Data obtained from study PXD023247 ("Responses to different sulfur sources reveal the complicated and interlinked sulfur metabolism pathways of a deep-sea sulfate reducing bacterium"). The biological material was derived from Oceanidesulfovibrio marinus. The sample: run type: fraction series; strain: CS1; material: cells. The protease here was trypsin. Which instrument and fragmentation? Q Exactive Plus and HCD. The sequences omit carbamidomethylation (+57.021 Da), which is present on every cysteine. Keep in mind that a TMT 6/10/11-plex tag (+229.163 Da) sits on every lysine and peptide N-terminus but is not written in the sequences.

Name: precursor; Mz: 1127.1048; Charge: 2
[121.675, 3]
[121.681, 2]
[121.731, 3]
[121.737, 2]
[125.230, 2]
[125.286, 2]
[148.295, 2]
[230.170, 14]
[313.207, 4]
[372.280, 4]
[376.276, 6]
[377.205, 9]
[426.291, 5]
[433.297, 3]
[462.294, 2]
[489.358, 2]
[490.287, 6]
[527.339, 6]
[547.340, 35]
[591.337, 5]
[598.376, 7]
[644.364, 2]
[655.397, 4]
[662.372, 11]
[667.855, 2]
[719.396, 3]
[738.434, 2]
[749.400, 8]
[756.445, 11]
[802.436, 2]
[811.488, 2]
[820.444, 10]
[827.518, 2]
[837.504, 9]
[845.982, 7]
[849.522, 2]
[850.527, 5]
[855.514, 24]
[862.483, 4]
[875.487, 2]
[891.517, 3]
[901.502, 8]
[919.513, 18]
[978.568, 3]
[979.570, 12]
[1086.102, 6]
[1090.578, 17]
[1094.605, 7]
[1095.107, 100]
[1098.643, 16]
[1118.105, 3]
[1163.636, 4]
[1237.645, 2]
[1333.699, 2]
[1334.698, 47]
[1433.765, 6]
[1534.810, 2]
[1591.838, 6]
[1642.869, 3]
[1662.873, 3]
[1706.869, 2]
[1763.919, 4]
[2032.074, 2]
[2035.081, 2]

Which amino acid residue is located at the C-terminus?
Lysine, symbol K.

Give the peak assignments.
376.276 = y1 +K | 433.297 = y2 +G | 547.340 = y4 +GG | 749.400 = y6 +SD | 862.483 = y7 +L | 1090.578 = y9 +PM | 1237.645 = y10 +F | 1334.698 = y11 +P | 667.855 = y11^2 | 1433.765 = y12 +V | 1534.810 = y13 +T | 1662.873 = y15 +AG | 377.205 = b1 +M[+15.9949] | 490.287 = b2 +I | 591.337 = b3 +T | 662.372 = b4 +A | 719.396 = b5 +G | 820.444 = b6 +T | 919.513 = b7 +V | 1163.636 = b9 +PF | 1591.838 = b13 | 1706.869 = b14 +D | 426.291 = b2-CH4SO | 527.339 = b3-CH4SO | 598.376 = b4-CH4SO | 644.364 = b4-H2O | 655.397 = b5-CH4SO | 756.445 = b6-CH4SO | 802.436 = b6-H2O | 855.514 = b7-CH4SO | 901.502 = b7-H2O | 1642.869 = b14-CH4SO | 462.294 = a2 | 891.517 = a7 | 1095.107 = p-CH4SO^2 | 1118.105 = p-H2O^2 | 230.170 = tag ion

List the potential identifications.
M[+15.9949]ITAGTVPFPMLSDGGGK, 99%

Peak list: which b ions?
b1, b2, b3, b4, b5, b6, b7, b9, b13 and b14.

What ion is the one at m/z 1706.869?
The peak at m/z 1706.869 is b14: the first 14 residues (MITAGTVPFPMLSD), charge 1+.